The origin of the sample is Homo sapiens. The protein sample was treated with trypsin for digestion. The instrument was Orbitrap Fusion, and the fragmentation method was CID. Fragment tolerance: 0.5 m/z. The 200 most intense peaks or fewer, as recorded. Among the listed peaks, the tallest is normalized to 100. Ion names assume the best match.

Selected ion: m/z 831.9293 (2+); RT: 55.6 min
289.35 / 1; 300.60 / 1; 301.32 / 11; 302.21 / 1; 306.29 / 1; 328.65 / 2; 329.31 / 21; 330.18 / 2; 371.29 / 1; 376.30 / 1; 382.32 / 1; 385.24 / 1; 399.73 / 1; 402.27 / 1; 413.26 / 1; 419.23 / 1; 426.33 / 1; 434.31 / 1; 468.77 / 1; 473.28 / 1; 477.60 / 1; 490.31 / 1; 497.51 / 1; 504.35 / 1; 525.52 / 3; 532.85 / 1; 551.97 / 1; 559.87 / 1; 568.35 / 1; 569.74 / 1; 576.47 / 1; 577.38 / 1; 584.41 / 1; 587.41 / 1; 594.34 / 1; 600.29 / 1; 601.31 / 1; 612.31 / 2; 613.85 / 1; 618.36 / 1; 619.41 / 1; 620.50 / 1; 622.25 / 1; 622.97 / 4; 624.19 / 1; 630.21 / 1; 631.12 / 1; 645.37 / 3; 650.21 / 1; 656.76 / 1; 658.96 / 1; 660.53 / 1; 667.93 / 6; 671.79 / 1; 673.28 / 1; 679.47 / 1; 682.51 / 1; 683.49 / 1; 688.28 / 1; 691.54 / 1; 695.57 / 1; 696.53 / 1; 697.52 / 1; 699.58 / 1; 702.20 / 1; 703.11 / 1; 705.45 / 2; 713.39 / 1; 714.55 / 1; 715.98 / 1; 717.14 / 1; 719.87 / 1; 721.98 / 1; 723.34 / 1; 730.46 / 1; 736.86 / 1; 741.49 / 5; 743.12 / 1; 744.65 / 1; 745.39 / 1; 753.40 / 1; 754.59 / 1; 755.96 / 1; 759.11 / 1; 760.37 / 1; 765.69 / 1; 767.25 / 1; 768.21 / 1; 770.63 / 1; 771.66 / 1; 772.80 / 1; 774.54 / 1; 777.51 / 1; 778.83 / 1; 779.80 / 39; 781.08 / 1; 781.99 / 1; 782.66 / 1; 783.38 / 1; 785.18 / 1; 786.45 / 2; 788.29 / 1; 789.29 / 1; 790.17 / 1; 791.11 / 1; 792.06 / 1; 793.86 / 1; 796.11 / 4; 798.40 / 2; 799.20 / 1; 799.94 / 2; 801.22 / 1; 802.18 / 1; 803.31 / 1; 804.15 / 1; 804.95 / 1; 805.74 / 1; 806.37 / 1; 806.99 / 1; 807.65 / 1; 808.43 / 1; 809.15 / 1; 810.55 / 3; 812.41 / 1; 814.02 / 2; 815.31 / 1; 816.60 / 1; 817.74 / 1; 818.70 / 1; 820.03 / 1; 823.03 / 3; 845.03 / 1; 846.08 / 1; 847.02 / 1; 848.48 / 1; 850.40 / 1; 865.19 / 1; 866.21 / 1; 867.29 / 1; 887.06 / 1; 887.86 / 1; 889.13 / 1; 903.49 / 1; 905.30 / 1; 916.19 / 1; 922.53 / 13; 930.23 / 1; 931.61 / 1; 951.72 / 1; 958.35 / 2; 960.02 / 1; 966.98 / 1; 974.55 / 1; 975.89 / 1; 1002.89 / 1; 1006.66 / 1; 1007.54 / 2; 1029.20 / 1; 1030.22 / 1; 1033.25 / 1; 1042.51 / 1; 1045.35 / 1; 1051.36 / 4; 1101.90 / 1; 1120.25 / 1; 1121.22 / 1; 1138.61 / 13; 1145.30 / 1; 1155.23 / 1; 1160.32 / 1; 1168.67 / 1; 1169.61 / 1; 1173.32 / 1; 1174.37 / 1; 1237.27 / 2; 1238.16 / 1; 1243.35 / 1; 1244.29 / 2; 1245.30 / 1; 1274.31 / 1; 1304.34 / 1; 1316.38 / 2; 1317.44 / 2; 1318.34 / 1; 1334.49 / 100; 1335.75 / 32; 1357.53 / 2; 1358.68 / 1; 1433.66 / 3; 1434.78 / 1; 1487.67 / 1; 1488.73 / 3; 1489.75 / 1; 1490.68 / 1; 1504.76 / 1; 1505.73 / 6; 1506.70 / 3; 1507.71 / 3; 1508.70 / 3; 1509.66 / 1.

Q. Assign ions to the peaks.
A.
mz,ion
705.45,y6
922.53,y8
1051.36,y9
1138.61,y10
1334.49,y12
667.93,y12^2+
329.31,b1
525.52,b3
612.31,b4
741.49,b5
1357.53,b11
1488.73,b12
301.32,a1
823.03,parent-H2O^2+
1358.68,b11 M+1
1489.75,b12 M+1

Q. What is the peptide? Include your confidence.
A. [+229.1629]-VPVSEGC[+57.0215]SQALMR (very high)

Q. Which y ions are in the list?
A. y6, y8, y9, y10 and y12.

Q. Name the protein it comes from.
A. Glypican-2 (GPC2, Q8N158), residues 244 to 256.

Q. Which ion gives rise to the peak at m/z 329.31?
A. Identity of m/z 329.31: b1 - the first residue (V), charge 1+.